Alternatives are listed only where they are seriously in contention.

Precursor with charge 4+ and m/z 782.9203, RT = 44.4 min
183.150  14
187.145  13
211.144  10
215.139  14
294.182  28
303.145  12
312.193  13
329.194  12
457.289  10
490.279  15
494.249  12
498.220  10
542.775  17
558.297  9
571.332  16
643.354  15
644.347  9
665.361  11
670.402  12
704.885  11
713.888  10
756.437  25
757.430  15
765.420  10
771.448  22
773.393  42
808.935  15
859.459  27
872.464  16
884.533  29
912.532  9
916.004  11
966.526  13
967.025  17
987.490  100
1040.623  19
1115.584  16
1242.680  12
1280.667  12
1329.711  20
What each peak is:
- internal-IP-CO, 183.15
- internal-LT-CO, 187.15
- internal-IP, 211.14
- internal-LT, 215.14
- internal-PLT-H2O, 294.18
- internal-PLT, 312.19
- y4+, 457.29
- b3+, 490.28
- b8++, 494.25
- internal-PADVD, 498.22
- b9++, 542.78
- y5+, 571.33
- y13++, 665.36
- y6+, 670.40
- y15++, 765.42
- y7+, 771.45
- b6+, 773.39
- y16++, 808.94
- y17++, 859.46
- b7+, 872.46
- y8+, 884.53
- y18++, 916.00
- y19++, 966.53
- y19++ M+1, 967.03
- b8+, 987.49
- y10+, 1040.62
- y12+, 1242.68
- b11-H2O+, 1280.67
- y13+, 1329.71
Proposed peptide: [Carbamidomethyl]-YRIPADVDPLTITSSLSSDGVLTVNGPRK, probability 0.65

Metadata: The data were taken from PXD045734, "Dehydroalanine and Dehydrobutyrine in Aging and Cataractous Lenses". The sample was obtained from Homo sapiens. Recorded for this sample: material: lens fiber cells; extract: urea-insoluble fraction. Digestion: trypsin. Peptides were fragmented with HCD and the spectra were recorded on Q Exactive.